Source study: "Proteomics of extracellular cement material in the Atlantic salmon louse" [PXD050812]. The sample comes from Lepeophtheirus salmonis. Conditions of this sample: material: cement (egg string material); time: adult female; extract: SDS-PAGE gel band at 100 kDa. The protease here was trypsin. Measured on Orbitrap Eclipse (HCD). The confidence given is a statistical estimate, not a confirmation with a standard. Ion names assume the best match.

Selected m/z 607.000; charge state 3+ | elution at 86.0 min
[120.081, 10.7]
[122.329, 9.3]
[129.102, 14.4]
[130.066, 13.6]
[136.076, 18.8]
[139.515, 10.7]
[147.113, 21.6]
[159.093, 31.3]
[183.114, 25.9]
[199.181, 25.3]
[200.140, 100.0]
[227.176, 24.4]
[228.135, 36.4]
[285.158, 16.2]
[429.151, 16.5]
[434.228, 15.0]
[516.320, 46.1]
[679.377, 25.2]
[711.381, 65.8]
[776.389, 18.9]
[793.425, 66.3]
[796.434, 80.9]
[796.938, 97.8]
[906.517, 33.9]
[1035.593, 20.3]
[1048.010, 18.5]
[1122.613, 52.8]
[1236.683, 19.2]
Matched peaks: y(1) = 147.11 | y(9) = 1122.61 | y(12)^2+ = 711.38 | y(14)^2+ = 796.43 | b(2) = 228.14 | b(3) = 285.16 | y(1)-18 = 129.10 | b(7)-18 = 679.38 | a(2) = 200.14 | int LL-28 = 199.18 | int LL = 227.18 | immonium F = 120.08 | y(14)^2+ iso1 = 796.94
Suggested sequence: NLGLGELSEFEKELLK
Confidence: very likely, 90%
Mods: none | Calculated mass: 1817.9775 Da | Share of listed intensity explained: 61% | Precursor neutral mass: 1817.978 Da | Order taken from the database: N1-L2, G5-L7, S8-L15